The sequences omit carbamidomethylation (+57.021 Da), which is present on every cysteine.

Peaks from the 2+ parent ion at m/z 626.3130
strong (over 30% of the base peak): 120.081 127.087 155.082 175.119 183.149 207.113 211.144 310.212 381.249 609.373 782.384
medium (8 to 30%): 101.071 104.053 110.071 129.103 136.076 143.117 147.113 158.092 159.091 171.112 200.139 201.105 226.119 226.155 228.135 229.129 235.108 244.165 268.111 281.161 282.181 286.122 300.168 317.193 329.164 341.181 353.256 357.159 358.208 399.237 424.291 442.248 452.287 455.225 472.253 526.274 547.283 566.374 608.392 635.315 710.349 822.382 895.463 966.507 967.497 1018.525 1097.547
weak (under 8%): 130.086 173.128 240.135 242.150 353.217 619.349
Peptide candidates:
1. GPMALFYNNPK	99%
Modifications: none | Mass error: -0.3 ppm | Backbone bonds with an ion: 9 of 10 | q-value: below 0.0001
Fragment ions: imm(M) = 104.053, imm(F) = 120.081, a2 = 127.087, y1-H2O = 129.103, y1-NH3 = 130.086, imm(Y) = 136.076, y1 = 147.113, b2 = 155.082, y2-H2O = 226.155, y2 = 244.165, b3-H2O = 268.111, b3 = 286.122, a4 = 329.164, y3-NH3 = 341.181, b4 = 357.159, y3 = 358.208, y4-NH3 = 455.225, y4 = 472.253, y5 = 635.315, y6 = 782.384, y7 = 895.463, y8 = 966.507, y9 = 1097.547

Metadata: The sample was sourced from Dreissena rostriformis bugensis. Quagga mussels (Dreissena bugensis) were exposed for nine days to microplastic particles of polyamide, polyethylene terephthalate, polystyrene or polylactic acid, or to ground mussel shell as a natural particle control. Behaviour, antioxidant enzyme activity and the digestive gland proteome were compared between exposure groups. Proteolysis: trypsin. Acquired on Q Exactive HF-X.